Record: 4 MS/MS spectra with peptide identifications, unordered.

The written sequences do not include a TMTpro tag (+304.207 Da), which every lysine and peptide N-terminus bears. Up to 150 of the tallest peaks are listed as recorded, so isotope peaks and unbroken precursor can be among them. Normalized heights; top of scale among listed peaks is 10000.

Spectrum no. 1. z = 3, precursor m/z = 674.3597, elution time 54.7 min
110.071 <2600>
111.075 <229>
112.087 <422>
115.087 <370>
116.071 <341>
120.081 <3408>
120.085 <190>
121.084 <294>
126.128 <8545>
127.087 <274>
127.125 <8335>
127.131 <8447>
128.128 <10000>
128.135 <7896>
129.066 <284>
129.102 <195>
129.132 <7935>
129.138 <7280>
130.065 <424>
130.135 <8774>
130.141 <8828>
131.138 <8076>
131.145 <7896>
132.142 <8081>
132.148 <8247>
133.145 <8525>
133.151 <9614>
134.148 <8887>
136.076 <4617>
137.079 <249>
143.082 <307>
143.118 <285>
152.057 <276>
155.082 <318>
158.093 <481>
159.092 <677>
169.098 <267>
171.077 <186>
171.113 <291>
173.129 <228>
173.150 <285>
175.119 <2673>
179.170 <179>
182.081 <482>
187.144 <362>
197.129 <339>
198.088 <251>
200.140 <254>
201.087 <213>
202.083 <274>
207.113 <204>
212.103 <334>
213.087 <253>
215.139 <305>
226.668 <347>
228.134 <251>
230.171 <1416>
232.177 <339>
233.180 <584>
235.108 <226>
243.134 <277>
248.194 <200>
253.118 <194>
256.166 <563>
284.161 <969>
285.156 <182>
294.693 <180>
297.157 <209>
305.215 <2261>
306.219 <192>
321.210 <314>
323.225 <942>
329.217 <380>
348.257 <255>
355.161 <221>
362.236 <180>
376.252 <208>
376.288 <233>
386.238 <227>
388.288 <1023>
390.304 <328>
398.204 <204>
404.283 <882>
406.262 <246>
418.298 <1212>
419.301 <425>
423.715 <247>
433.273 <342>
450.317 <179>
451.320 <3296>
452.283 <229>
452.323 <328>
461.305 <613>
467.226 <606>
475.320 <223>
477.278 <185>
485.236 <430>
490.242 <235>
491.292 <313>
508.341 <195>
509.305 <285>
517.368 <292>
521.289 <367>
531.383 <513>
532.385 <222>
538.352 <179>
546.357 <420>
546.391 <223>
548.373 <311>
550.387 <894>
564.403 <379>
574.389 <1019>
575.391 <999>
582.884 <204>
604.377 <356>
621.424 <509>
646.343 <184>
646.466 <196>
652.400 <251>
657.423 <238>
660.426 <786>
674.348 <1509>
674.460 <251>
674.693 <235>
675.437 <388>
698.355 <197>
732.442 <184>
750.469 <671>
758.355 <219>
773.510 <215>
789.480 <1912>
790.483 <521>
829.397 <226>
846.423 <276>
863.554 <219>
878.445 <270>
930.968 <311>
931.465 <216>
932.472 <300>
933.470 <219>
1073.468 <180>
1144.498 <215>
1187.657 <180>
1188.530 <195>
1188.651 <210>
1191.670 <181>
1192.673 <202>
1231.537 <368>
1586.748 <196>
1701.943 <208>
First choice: LLEISAEDAERWER
Probability correct: 0.99
Interpreted peaks: 128.128 reporter, 133.151 reporter, 134.148 reporter, 130.141 reporter, 130.135 reporter, 126.128 reporter, 133.145 reporter, 127.131 reporter, 127.125 reporter, 132.148 reporter, 132.142 reporter, 131.138 reporter, 129.132 reporter, 128.135 reporter, 131.145 reporter, 129.138 reporter, 175.119 y1, 305.215 whole tag, 418.298 b1, 660.426 b3, 159.092 imm W, 531.383 b2, 158.093 y1-17, 419.301 b1 isotope, 112.087 imm R-17, 1231.537 y10-17, 390.304 a1, 846.423 y6, 423.715 y6^2+, 490.242 y3, 829.397 y6-17, 532.385 b2 isotope, 758.355 y5-17, 773.510 b4, 1144.498 y9-17, 1586.748 y13-17, 306.219 whole tag isotope, 646.343 y4, 1073.468 y8-17

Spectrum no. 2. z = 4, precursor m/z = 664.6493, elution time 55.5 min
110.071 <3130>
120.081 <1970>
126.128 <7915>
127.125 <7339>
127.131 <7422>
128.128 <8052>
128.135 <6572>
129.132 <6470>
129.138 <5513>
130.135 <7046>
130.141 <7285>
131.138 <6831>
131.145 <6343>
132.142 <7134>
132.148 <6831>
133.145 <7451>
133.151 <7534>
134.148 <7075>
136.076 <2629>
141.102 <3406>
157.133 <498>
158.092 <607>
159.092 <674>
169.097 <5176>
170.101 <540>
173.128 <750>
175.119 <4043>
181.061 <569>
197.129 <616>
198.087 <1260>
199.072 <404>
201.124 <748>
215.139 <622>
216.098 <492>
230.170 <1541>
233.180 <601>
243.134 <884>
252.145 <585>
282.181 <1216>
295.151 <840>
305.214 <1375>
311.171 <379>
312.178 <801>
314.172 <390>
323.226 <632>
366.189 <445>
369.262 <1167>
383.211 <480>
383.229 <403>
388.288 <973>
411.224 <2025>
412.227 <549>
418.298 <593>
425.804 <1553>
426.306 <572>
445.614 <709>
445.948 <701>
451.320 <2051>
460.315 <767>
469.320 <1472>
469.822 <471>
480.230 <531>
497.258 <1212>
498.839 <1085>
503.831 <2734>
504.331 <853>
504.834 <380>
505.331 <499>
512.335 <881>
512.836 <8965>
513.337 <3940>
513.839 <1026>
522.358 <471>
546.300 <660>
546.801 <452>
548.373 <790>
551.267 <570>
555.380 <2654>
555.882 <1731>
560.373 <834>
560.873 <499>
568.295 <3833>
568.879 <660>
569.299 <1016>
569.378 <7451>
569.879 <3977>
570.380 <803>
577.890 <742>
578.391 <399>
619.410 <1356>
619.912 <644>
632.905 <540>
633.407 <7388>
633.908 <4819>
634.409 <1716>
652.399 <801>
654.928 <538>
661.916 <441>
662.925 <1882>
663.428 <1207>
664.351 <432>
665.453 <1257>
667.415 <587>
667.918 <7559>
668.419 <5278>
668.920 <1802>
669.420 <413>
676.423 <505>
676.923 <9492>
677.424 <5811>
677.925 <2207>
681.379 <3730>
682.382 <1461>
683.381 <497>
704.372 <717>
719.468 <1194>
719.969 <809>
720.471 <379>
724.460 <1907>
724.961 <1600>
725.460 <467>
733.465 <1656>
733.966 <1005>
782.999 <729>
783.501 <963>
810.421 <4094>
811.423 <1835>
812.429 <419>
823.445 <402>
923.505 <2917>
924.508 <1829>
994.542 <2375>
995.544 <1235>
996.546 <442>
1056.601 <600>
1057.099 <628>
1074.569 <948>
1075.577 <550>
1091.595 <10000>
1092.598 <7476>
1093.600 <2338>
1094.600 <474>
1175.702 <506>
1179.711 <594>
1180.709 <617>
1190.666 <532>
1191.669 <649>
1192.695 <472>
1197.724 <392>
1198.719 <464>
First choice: KISSIQSIVPALEIANAHR
Probability correct: 0.99
Interpreted peaks: 1091.595 y10, 676.923 b7^2+, 512.836 b4^2+, 128.128 reporter, 126.128 reporter, 667.918 b7-18^2+, 133.151 reporter, 1092.598 y10 isotope, 133.145 reporter, 569.378 b5^2+, 127.131 reporter, 633.407 b6^2+, 127.125 reporter, 130.141 reporter, 132.142 reporter, 134.148 reporter, 130.135 reporter, 131.138 reporter, 132.148 reporter, 128.135 reporter, 129.132 reporter, 131.145 reporter, 677.424 b7^2+ isotope, 129.138 reporter, 668.419 b7-18^2+ isotope, 169.097 PA internal, 633.908 b6^2+ isotope, 810.421 y7, 175.119 y1, 569.879 b5^2+ isotope, 513.337 b4^2+ isotope, 568.295 y5, 681.379 y6, 141.102 PA-28 internal, 110.071 imm H, 923.505 y8, 503.831 b4-18^2+, 994.542 y9, 1093.600 y10 2nd isotope, 677.925 b7^2+ 2nd isotope, 411.224 PALE internal, 724.460 b8-18^2+, 811.423 y7 isotope, 924.508 y8 isotope, 668.920 b7-18^2+ 2nd isotope, 634.409 b6^2+ 2nd isotope, 733.465 b8^2+, 724.961 b8-18^2+ isotope, 425.804 b2^2+, 469.320 b3^2+, 682.382 y6 isotope, 305.214 whole tag, 198.087 QS-18 internal, 995.544 y9 isotope, 282.181 PAL internal, 497.258 y4, 369.262 b1^2+, 513.839 b4^2+ 2nd isotope, 569.299 y5 isotope, 733.966 b8^2+ isotope, 783.501 b9^2+ isotope, 1074.569 y10-17, 243.134 LE internal, 504.331 b4-18^2+ isotope, 295.151 y2-17, 560.373 b5-18^2+, 570.380 b5^2+ 2nd isotope, 312.178 y2, 460.315 b3-18^2+, 173.128 IS-28 internal, 201.124 IS internal, 782.999 b9^2+, 546.300 y10^2+, 1191.669 y11 isotope, 215.139 LE-28 internal, 197.129 VP internal, 158.092 y1-17, 426.306 b2^2+ isotope, 551.267 y5-17, 1075.577 y10-17 isotope, 412.227 PALE internal isotope, 170.101 PA internal isotope, 1190.666 y11, 480.230 y4-17, 560.873 b5-18^2+ isotope, 683.381 y6 2nd isotope, 216.098 QS internal, 383.211 y3, 1094.600 y10 3rd isotope, 469.822 b3^2+ isotope, 725.460 b8-18^2+ 2nd isotope, 546.801 y10^2+ isotope, 366.189 y3-17, 996.546 y9 2nd isotope, 812.429 y7 2nd isotope, 669.420 b7-18^2+ 3rd isotope, 314.172 ALE internal, 504.834 b4-18^2+ 2nd isotope

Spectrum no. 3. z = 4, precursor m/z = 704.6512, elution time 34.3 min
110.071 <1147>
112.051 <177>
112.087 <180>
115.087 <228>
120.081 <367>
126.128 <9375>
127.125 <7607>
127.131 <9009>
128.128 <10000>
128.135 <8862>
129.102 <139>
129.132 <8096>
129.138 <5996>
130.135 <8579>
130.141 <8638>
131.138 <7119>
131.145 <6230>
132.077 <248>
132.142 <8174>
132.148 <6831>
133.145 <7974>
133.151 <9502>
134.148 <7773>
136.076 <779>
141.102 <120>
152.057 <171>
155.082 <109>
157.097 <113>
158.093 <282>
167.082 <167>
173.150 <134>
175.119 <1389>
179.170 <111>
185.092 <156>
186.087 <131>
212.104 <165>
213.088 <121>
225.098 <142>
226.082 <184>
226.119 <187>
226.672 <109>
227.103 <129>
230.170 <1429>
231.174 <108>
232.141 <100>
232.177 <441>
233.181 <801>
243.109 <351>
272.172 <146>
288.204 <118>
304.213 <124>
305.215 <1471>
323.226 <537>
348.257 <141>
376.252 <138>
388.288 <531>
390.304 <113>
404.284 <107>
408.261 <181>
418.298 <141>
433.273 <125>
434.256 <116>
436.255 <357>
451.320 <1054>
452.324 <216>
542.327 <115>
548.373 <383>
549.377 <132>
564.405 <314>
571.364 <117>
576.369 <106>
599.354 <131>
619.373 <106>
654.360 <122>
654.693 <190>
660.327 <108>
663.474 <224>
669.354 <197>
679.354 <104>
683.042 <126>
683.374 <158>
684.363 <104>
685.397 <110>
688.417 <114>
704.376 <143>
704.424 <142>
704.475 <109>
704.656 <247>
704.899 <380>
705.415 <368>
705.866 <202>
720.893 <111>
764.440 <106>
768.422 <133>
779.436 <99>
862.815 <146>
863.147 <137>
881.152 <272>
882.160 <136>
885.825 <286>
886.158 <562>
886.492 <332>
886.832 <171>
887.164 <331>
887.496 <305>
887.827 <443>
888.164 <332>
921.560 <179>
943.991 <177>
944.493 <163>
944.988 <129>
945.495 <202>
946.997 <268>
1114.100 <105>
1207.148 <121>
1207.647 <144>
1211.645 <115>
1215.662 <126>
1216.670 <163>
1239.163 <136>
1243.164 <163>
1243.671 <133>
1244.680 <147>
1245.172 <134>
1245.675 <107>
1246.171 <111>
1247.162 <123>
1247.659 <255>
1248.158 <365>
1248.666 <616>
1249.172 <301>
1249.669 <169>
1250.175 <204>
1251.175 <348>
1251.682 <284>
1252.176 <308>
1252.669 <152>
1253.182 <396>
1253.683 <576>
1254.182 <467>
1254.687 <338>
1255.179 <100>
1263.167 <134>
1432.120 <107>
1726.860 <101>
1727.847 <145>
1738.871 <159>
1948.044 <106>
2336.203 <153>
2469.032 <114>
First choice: MKQSNNEANLREEVLK
Probability correct: 0.90
Interpreted peaks: 128.128 reporter, 133.151 reporter, 126.128 reporter, 127.131 reporter, 128.135 reporter, 130.141 reporter, 130.135 reporter, 132.142 reporter, 129.132 reporter, 133.145 reporter, 134.148 reporter, 127.125 reporter, 131.138 reporter, 132.148 reporter, 131.145 reporter, 129.138 reporter, 305.215 whole tag, 451.320 y1, 436.255 b1, 564.405 y2, 704.656 prec^4+, 663.474 y3, 452.324 y1 isotope, 408.261 a1, 112.087 imm R-17, 921.560 y5, 599.354 b5^2+, 542.327 b4^2+, 688.417 y9^2+, 720.893 b7^2+, 1948.044 y14

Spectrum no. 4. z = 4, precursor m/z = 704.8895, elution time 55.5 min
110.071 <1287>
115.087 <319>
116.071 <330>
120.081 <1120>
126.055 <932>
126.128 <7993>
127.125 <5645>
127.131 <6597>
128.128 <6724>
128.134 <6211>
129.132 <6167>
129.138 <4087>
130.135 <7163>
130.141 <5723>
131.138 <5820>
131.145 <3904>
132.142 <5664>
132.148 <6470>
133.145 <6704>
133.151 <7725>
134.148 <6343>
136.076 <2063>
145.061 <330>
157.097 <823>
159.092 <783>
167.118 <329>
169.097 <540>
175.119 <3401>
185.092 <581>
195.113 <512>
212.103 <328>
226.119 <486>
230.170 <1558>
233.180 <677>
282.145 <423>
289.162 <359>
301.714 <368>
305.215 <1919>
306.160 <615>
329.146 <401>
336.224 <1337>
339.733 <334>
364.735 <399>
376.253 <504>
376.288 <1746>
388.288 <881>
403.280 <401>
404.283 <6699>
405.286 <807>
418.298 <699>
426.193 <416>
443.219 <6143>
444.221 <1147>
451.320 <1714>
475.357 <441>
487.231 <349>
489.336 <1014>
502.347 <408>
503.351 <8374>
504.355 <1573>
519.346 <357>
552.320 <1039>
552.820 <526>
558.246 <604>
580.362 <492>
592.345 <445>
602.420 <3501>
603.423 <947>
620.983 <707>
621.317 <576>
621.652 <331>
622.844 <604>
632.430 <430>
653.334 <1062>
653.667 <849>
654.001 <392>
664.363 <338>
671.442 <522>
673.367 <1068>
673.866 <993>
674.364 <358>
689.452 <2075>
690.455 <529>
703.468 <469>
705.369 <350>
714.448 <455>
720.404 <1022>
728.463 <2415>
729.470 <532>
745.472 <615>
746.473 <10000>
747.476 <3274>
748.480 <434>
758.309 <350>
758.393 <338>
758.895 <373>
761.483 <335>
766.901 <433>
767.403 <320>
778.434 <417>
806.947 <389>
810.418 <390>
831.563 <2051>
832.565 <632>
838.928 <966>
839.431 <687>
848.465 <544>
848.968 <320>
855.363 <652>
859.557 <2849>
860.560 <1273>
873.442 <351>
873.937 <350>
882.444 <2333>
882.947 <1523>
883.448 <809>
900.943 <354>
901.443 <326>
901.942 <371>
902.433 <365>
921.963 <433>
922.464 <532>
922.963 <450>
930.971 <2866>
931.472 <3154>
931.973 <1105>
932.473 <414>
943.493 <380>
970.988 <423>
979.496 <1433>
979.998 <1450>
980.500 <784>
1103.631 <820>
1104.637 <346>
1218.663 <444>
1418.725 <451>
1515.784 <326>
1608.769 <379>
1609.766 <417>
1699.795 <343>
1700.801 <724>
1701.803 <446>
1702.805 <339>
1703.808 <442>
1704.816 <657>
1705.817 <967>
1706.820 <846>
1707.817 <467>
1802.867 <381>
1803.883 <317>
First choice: VVVSGLPPSGSWQDLKDHMR
Probability correct: 0.99
Interpreted peaks: 746.473 b5, 503.351 b2, 126.128 reporter, 133.151 reporter, 130.135 reporter, 128.128 reporter, 133.145 reporter, 404.283 b1, 127.131 reporter, 132.148 reporter, 134.148 reporter, 128.134 reporter, 129.132 reporter, 443.219 y3, 131.138 reporter, 130.141 reporter, 132.142 reporter, 127.125 reporter, 129.138 reporter, 131.145 reporter, 602.420 b3, 175.119 y1, 747.476 b5 isotope, 931.472 y13^2+ isotope, 930.971 y13^2+, 859.557 b6, 728.463 b5-18, 882.444 y12^2+, 689.452 b4, 831.563 a6, 305.215 whole tag, 376.288 a1, 504.355 b2 isotope, 882.947 y12^2+ isotope, 979.998 y14^2+ isotope, 979.496 y14^2+, 110.071 imm H, 860.560 b6 isotope, 444.221 y3 isotope, 931.973 y13^2+ 2nd isotope, 653.334 y14^3+, 552.320 y6^2+, 838.928 y11^2+, 603.423 b3 isotope, 653.667 y14^3+ isotope, 157.097 PS-28 internal, 1103.631 y6, 883.448 y12^2+ 2nd isotope, 405.286 b1 isotope, 980.500 y14^2+ 2nd isotope, 159.092 imm W, 620.983 y13^3+, 839.431 y11^2+ isotope, 832.565 a6 isotope, 306.160 y2, 558.246 y4, 185.092 PS internal, 621.317 y13^3+ isotope, 729.470 b5-18 isotope, 922.464 y13-18^2+ isotope, 690.455 b4 isotope, 552.820 y6^2+ isotope, 671.442 b4-18, 195.113 PP internal, 922.963 y13-18^2+ 2nd isotope, 1218.663 y7, 475.357 a2, 748.480 b5 2nd isotope, 766.901 y9^2+, 921.963 y13-18^2+, 282.145 PPS internal, 970.988 y14-17^2+, 426.193 y3-17, 932.473 y13^2+ 3rd isotope, 329.146 PSGS internal, 654.001 y14^3+ 2nd isotope, 810.418 y10^2+, 758.895 y9-17^2+ isotope, 873.442 y12-18^2+, 873.937 y12-18^2+ isotope, 1104.637 y6 isotope, 758.393 y9-17^2+, 621.652 y13^3+ 2nd isotope, 145.061 SG internal, 167.118 PP-28 internal, 767.403 y9^2+ isotope

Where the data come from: Sample from Homo sapiens. The sample: strain: LNCaP; material: nuclear lysate. The enzyme used for digestion was trypsin. Spectra were acquired by HCD fragmentation; the instrument was Orbitrap Exploris 480.